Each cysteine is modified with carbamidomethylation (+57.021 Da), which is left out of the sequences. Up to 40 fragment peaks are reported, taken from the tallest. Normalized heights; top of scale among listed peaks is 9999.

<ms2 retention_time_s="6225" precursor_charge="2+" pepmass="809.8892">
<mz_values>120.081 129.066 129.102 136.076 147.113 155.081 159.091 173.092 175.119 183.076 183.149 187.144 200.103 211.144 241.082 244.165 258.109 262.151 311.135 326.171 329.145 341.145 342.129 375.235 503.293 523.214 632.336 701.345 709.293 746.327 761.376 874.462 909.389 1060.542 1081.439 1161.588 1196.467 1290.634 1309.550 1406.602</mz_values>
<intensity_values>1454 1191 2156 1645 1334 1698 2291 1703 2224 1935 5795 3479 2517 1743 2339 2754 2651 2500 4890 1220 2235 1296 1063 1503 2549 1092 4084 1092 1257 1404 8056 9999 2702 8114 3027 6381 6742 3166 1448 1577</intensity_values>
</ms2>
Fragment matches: 175.119 (y1), 262.151 (y2), 375.235 (y3), 503.293 (y4), 632.336 (y5), 761.376 (y6), 874.462 (y7), 1060.542 (y8), 1161.588 (y9), 1290.634 (y10), 329.145 (b3), 183.076 (b2-H2O), 311.135 (b3-H2O), 173.092 (a2), 200.103 (int. AQ), 258.109 (int. QE), 159.091 (Imm-W)
Putative IDs:
- EAQETWLEEQLSR (99%)
Modifications: none | Molecular formula: C69H107N19O26 | Backbone bonds with an ion: 10 of 12

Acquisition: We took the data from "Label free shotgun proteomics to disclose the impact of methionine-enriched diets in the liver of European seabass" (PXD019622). Organism(s): Dicentrarchus labrax. Sample details: material: liver; time: 85 days of feeding. enzyme=trypsin. Instrument | Q Exactive.